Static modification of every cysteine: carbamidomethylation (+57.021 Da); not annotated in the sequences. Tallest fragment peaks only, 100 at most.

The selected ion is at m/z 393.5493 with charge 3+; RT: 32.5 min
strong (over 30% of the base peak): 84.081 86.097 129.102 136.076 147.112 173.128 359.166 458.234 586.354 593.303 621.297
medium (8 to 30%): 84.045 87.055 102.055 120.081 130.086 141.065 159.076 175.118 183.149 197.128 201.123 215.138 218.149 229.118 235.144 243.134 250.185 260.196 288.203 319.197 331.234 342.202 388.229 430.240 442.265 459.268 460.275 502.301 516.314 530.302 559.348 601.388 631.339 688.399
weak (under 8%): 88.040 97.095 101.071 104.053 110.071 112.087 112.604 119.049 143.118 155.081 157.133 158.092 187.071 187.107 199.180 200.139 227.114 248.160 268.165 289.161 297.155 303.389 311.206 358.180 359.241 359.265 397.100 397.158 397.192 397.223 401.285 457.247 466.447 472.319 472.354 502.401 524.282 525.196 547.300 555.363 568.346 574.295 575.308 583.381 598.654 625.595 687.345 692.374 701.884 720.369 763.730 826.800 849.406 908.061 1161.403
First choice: KYPLM(ox)AAVNR (very strong)
Modified residues: oxidation on M5 | Backbone bonds with an ion: 6 of 9 | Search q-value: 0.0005 | Residues the ladder does not order: K1-L4
Identified fragments: 84.081 (immonium K-NH3), 86.097 (immonium L/I), 87.055 (immonium N), 104.053 (immonium M), 112.087 (immonium R-NH3), 136.076 (immonium Y), 158.092 (y(1)-NH3), 175.118 (y(1)), 289.161 (y(2)), 358.180 (internal-PLM(ox)), 388.229 (y(3)), 459.268 (y(4)), 502.301 (b(4)), 530.302 (y(5)), 692.374 (a(6)), 720.369 (b(6))
Likely interfering peptide: SRDVYVEIAK (3+), giving 147.112 (y(1)), 218.149 (y(2)), 331.234 (y(3)), 359.166 (b(3)), 458.234 (b(4)), 460.275 (y(4)), 621.297 (b(5)), 849.406 (b(7))

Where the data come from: Organism(s): Schistosoma mansoni. The sample: material: esophageal fragment of adult worm; time: adult, 45 days after mouse infection. Enzymatic digestion was performed using trypsin. The instrument in this experiment was Q Exactive HF.